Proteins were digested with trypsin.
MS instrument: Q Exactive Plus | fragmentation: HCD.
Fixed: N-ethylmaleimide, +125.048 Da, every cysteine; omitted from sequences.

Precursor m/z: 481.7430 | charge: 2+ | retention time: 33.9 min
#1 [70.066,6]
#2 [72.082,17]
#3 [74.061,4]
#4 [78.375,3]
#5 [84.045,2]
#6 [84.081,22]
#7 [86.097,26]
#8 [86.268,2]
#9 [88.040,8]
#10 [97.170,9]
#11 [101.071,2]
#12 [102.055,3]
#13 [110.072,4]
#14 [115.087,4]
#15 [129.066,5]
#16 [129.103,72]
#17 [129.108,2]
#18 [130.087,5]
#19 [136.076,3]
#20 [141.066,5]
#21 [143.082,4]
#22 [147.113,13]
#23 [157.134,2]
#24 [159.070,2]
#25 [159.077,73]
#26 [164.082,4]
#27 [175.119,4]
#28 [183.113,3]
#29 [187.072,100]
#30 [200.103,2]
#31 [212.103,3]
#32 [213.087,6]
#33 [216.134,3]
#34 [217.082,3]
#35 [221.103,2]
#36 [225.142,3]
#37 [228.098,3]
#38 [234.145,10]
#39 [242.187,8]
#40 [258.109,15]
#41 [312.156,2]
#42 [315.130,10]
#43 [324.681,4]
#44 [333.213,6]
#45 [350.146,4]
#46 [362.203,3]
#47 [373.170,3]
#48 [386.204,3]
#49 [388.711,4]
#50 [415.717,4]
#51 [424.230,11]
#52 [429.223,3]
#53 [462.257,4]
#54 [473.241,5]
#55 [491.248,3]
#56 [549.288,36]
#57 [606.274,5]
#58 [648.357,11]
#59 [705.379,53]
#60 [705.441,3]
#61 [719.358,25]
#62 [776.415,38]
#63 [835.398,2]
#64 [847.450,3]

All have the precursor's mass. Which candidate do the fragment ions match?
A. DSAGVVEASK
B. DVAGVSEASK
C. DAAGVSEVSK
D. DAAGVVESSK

C (DAAGVSEVSK). The matched b and y ions number 4 for A, 4 for B, 15 for C and 13 for D.

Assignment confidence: 0.99
Peaks accounted for: b2 = 187.072 | a2 = 159.077 | y1-H2O = 129.103 | y7 = 705.379 | y8 = 776.415 | y5 = 549.288 | imm. K-NH3 = 84.081 | imm. V = 72.082 | b3 = 258.109 | y1 = 147.113 | y9 2+ = 424.230 | y6 = 648.357 | b4 = 315.130 | y2 = 234.145 | a1 = 88.040 | y3 = 333.213 | y1-NH3 = 130.087 | internal AG = 129.066 | y9-NH3 2+ = 415.717 | y4 = 462.257 | internal AA-CO = 115.087 | y8 2+ = 388.711 | y6 2+ = 324.681 | internal AA = 143.082 | imm. E = 102.055 | internal SE = 217.082 | y9 = 847.450 | internal GVSE = 373.170 | y2-H2O = 216.134 | imm. E-H2O = 84.045 | internal AAG = 200.103 | internal AG-CO = 101.071
Likely co-fragmented peptide: LKLDETNK/2 at m/z 480.77, with b2 = 242.187 | y3 = 362.203 | y4 = 491.248 | y5 = 606.274 | y6 = 719.358